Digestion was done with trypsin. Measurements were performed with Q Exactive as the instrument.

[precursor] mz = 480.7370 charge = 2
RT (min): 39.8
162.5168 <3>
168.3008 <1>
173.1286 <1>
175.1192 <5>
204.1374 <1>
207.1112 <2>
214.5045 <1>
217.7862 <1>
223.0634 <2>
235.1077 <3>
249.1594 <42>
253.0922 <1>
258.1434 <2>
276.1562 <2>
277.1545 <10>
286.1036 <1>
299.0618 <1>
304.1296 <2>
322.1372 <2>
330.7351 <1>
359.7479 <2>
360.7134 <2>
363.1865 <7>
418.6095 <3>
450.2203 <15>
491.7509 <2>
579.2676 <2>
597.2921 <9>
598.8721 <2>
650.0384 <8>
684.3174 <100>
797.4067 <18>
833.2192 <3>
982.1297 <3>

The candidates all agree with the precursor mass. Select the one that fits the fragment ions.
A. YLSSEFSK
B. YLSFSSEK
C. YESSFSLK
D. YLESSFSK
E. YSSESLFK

Answer: B
Matched b and y ions per candidate: 4 for A, 7 for B, 1 for C, 3 for D and 1 for E.

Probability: 99%
Peak annotations:
y2	276.16
y3	363.19
y4	450.22
y5	597.29
y6	684.32
y7	797.41
b2	277.15
y2-H2O	258.14
a2	249.16
int(SF-CO)	207.11
int(SF)	235.11